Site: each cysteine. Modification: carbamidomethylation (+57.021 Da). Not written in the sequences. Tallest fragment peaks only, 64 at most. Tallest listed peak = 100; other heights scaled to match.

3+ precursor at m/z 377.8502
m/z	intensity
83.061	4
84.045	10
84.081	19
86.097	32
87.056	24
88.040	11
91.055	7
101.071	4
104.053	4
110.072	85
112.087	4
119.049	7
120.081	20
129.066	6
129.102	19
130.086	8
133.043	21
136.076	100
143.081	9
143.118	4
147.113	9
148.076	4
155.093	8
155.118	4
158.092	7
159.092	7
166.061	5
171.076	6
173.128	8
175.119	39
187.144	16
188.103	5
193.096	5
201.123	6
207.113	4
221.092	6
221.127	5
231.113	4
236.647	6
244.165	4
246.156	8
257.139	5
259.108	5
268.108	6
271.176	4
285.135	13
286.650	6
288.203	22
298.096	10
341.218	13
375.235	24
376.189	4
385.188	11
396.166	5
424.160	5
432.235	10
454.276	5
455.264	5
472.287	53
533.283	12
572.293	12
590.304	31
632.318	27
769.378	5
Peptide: NTFHCPSLR
Conf.: very strong, 99%
Mods: only the fixed ones; Precursor error: -0.3 ppm; Intensity explained: 52%; Bond coverage: 6 of 8; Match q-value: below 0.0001; Observed mass: 1130.529 Da; Order not shown by the fragments: N1-F3
Ions assigned: 175.119 is y1, 288.203 is y2, 375.235 is y3, 472.287 is y4, 236.647 is y4²⁺, 632.318 is y5, 769.378 is y6, 385.188 is y6²⁺, 158.092 is y1-NH3, 271.176 is y2-NH3, 454.276 is y4-H2O, 455.264 is y4-NH3, 376.189 is y6-H2O²⁺, 87.056 is a1, 188.103 is a2, 173.128 is int(SL-CO), 201.123 is int(SL), 257.139 is int(FH-CO), 285.135 is int(FH), 298.096 is int(HC), 86.097 is imm L/I, 110.072 is imm H, 112.087 is imm R-NH3, 120.081 is imm F, 133.043 is imm C(cam)

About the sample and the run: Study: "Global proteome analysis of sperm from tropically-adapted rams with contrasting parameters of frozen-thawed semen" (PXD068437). The sample is from Ovis aries. Label-free shotgun proteomics of sperm from tropically adapted hair rams classified as high or low semen freezability based on the loss of post-thaw motility. Each ram contributed two pooled sperm samples, from odd- and even-numbered collection days, each run in technical duplicate. The aim was to find proteins linked to sperm cryotolerance. Sample conditions: strain: hair sheep. Protease for the digest: trypsin. Instrument: Q Exactive Plus.